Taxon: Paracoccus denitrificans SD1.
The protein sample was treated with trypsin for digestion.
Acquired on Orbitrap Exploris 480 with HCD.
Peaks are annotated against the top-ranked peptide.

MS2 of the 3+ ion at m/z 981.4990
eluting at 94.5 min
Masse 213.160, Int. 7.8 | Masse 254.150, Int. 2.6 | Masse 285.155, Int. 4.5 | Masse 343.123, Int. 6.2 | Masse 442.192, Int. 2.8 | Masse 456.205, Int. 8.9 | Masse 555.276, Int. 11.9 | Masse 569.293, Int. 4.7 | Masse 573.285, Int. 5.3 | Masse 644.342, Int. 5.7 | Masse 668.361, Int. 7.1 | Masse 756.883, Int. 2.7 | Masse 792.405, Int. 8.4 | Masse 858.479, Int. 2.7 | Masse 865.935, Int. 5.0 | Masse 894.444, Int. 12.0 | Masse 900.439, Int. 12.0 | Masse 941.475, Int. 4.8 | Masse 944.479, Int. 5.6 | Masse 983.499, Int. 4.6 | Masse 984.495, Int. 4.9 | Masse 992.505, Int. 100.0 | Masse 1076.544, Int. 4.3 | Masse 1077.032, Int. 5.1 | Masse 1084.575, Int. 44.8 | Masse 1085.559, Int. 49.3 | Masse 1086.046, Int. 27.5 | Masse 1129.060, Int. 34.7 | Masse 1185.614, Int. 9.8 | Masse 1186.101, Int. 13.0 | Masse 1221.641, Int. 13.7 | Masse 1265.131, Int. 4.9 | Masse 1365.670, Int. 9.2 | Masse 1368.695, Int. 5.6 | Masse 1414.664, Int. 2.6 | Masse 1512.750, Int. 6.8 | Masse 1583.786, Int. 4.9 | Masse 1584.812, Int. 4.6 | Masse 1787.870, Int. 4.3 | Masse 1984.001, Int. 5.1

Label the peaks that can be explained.
y19++ 992.505 | y20++ 1085.559 | y10+ 1084.575 | y21++ 1129.060 | y11+ 1221.641 | y17++ 894.444 | b6-H2O+ 555.276 | y22++ 1185.614 | y26++ 1365.670 | y15++ 792.405 | b2+ 213.160 | b7-H2O+ 668.361 | y14+ 1512.750 | y6+ 644.342 | y12+ 1368.695 | b6+ 573.285 | y19+ 1984.001 | y20-NH3++ 1077.032 | y16++ 865.935 | y15+ 1583.786 | b9-H2O+ 941.475 | int(PELTGA) 569.293 | y19-H2O++ 983.499 | y17+ 1787.870 | y20-H2O++ 1076.544 | y8+ 858.479 | y14++ 756.883 | int(PVG) 254.150

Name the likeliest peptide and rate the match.
VLSDGTISWPVGFAGSFHPELTGAQNVR (confidence 0.99)

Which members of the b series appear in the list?
b2 and b6.

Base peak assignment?
Peak at m/z 992.505, assigned y19++: the last 19 residues (PVGFAGSFHPELTGAQNVR), charge 2+.

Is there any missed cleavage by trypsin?
Count: 0.